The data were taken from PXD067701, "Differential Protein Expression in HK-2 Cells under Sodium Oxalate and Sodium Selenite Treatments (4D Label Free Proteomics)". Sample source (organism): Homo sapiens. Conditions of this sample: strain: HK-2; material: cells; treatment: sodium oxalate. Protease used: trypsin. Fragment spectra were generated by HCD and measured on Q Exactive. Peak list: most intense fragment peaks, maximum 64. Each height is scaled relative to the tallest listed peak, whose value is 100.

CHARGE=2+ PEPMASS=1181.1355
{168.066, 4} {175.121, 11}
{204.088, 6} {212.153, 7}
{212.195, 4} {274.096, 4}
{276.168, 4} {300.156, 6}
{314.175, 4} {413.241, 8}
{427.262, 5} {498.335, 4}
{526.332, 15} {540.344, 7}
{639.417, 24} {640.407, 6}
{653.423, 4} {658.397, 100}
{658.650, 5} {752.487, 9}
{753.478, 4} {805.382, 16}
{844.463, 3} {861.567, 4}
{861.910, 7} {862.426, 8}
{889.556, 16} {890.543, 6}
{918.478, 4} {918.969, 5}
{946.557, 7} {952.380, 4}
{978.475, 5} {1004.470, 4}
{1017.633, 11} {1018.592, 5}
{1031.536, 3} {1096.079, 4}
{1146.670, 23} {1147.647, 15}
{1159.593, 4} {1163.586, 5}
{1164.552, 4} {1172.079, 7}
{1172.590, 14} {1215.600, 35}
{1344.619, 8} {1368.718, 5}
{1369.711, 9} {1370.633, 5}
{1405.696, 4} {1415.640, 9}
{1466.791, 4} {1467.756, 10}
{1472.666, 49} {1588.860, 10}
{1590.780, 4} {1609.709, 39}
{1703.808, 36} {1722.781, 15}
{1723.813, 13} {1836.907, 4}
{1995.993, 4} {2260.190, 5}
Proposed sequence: VAELLLLHGAEPNC[Carbamidomethyl]ADPATLTR
P(correct): 99%
Error: +17.2 ppm
Share of listed intensity explained: 67%
Bonds covered: 15 of 21
Neutral mass: 2360.256 Da
Matched peaks: 175.121 y1 | 276.168 y2 | 300.156 b3 | 314.175 AEL internal | 413.241 b4 | 526.332 b5 | 639.417 b6 | 658.397 y6 | 752.487 b7 | 805.382 y15^2 | 844.463 y8 | 861.910 y16^2 | 889.556 b8 | 946.557 b9 | 978.475 b19-NH3^2 | 1004.470 y9 | 1031.536 y19^2 | 1096.079 y20^2 | 1146.670 b11 | 1172.590 precursor-NH3^2 | 1215.600 y11 | 1344.619 y12 | 1415.640 y13 | 1472.666 y14 | 1609.709 y15 | 1703.808 b16